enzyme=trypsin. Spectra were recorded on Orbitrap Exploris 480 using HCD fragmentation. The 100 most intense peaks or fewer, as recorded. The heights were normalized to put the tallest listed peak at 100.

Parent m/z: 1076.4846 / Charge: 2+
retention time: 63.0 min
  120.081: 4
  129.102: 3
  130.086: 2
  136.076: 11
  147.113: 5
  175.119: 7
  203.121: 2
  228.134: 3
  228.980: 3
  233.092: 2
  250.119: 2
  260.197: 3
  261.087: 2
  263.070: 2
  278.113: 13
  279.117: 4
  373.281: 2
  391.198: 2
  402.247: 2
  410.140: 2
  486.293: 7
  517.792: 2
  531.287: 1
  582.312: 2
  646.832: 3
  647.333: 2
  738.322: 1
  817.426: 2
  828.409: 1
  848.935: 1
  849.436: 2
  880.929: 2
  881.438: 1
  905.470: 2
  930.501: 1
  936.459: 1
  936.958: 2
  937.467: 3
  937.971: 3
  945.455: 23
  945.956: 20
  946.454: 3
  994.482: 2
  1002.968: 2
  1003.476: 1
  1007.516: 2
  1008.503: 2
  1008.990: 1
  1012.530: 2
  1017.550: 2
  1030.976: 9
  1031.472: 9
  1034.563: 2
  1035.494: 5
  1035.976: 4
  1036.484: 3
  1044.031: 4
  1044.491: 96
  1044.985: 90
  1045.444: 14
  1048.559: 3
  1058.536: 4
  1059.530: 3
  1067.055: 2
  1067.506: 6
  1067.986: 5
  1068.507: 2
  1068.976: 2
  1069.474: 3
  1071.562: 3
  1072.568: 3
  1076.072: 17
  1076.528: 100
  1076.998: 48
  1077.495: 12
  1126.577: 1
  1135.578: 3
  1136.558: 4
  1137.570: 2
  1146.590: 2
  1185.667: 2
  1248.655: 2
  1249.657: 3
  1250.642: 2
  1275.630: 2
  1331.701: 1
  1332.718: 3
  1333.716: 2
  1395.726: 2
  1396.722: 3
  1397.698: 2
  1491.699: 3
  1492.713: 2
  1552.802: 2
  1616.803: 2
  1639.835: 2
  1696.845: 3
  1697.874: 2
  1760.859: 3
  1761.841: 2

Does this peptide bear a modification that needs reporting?
Yes. The peptide carries the following: oxidation on M1.

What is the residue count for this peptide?
It has 17 residues.

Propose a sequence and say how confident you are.
M(ox)DFSFSEEESLFRENLR
How sure: confident

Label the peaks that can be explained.
120.08: immonium F, 175.12: y1, 263.07: b2, 402.25: y3, 410.14: b3, 517.79: y8(2+), 531.29: y4, 582.31: y9(2+), 646.83: y10(2+), 647.33: y10(2+) 13C, 817.43: y6-NH3, 828.41: y13(2+), 936.46: y15-H2O(2+), 936.96: y15-H2O(2+) 13C, 937.47: y15-H2O(2+) 13C2, 937.97: y15-H2O(2+) 13C3, 945.46: y15(2+), 945.96: y15(2+) 13C, 946.45: y15(2+) 13C2, 1002.97: y16(2+), 1003.48: y16(2+) 13C, 1017.55: y8-NH3, 1034.56: y8, 1044.49: prec-CH4SO(2+), 1044.99: prec-CH4SO(2+) 13C, 1067.99: prec-NH3(2+), 1146.59: y9-NH3, 1275.63: y10-NH3, 1491.70: y12-NH3, 1492.71: y12-NH3 13C